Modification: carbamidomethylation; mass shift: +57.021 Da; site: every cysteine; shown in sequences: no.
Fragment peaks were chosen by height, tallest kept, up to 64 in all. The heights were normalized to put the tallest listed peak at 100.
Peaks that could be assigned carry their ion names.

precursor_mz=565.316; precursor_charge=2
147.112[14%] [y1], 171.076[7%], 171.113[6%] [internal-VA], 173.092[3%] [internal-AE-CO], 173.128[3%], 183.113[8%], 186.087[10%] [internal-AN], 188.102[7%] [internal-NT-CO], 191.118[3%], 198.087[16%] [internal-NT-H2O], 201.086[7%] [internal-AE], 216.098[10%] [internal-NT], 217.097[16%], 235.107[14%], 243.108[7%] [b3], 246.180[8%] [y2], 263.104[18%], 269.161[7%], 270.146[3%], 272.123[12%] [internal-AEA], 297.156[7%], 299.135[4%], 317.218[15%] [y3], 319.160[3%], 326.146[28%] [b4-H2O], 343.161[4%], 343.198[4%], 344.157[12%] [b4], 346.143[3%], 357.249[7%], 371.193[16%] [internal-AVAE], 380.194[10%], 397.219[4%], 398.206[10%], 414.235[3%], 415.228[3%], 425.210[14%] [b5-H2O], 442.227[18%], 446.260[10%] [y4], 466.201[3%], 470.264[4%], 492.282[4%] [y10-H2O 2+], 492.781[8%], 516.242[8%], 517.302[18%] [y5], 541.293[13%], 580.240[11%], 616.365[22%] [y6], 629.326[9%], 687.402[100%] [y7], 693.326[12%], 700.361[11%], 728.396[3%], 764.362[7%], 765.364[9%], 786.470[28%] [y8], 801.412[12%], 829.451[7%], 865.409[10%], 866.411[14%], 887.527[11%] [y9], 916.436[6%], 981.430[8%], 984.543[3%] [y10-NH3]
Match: GANTVAVAEAVK
Confidence in the match: 0.99
PTMs: none
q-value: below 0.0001
Protein match: NolG efflux transporter (B9G79_10045, A0A1Z3N8S7)
Position in protein: 289-300
Measured neutral mass: 1128.617 Da
Another precursor seems to contribute: FDTALNM[+15.9949]GDK, charge 2, m/z 564.26; its peaks: b2 263.104, y3 319.160, y5 580.240, y6 693.326, y7 764.362, y8 865.409

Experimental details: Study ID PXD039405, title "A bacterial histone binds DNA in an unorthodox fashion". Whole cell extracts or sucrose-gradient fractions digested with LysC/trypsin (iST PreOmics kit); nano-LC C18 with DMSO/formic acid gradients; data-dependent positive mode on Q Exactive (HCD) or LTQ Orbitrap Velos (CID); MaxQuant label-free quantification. Recorded for this sample: organism: Bdellovibrio bacteriovorus; material: cells; extract: whole cell extract; method: Q Exactive, HCD, 120 min gradient. The protease here was trypsin. The fragments were produced by HCD.